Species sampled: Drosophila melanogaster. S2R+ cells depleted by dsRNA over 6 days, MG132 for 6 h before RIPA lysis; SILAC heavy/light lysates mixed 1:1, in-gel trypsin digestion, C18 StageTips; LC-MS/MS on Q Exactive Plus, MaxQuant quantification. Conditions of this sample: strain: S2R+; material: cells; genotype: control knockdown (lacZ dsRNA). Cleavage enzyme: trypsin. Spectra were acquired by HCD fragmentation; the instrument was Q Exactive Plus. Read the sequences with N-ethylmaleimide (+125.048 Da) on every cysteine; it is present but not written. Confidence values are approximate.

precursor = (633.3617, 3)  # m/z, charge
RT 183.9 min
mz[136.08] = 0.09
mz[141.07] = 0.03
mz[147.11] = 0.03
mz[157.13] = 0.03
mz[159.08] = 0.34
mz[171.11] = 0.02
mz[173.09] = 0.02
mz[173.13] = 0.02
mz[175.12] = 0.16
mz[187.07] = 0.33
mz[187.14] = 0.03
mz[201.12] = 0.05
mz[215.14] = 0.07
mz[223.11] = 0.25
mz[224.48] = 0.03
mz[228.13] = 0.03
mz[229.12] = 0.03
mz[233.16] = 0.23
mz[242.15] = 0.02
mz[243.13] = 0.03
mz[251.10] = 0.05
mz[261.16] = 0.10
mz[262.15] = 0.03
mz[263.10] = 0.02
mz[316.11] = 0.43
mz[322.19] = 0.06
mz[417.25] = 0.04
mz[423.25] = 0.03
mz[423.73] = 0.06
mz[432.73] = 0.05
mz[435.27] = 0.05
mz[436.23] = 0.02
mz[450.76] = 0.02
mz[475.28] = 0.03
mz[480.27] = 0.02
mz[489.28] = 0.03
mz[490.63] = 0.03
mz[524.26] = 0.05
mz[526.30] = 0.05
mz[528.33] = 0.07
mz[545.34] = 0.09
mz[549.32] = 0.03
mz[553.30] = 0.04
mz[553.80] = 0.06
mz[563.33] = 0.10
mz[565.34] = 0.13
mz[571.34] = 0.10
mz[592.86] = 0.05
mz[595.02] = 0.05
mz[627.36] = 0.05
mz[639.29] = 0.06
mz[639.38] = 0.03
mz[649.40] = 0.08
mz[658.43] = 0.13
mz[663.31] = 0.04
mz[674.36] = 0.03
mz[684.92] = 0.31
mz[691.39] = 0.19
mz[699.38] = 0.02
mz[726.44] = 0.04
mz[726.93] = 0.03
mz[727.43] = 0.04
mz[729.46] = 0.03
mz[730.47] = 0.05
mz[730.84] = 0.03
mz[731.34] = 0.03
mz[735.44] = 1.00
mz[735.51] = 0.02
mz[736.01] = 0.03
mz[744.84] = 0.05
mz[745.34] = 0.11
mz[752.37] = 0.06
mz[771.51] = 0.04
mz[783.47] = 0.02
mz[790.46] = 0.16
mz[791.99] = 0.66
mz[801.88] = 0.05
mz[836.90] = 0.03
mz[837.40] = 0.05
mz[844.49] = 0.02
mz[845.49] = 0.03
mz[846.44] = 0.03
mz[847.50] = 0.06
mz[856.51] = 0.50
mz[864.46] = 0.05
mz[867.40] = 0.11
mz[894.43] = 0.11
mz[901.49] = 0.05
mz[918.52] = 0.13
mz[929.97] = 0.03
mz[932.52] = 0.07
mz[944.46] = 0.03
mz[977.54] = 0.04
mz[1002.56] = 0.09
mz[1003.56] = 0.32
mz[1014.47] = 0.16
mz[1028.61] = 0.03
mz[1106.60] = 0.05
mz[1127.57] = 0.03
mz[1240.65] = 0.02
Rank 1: DAEITALRQEILKLER, probability 0.99
PTMs: none
Chemical formula: C82H144N24O27
Mass error: -0.0 ppm
Explained intensity: 53%
Bond coverage: 13 of 15
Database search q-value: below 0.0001
Organism: Drosophila melanogaster
Observed mass: 1897.063 Da
Order not shown by the fragments: Q9-E10, L14-E15
Identified fragments:
- a2, 159.08
- internal-TA, 173.09
- y1, 175.12
- b2, 187.07
- internal-IT-CO, 187.14
- internal-IT, 215.14
- internal-EI, 243.13
- b3, 316.11
- y3, 417.25
- y13+++, 528.33
- y4, 545.34
- y14+++, 571.34
- y9++, 592.86
- y15+++, 595.02
- parent-H2O+++, 627.36
- y10++, 649.40
- y5, 658.43
- y11++, 684.92
- y12-H2O++, 726.44
- y12-NH3++, 726.93
- y12-NH3++ M+1, 727.43
- y12++, 735.44
- y6, 771.51
- y13-NH3++, 783.47
- y13++, 791.99
- y14-H2O++, 847.50
- y14++, 856.51
- y8, 1028.61
- b10, 1127.57
- b11, 1240.65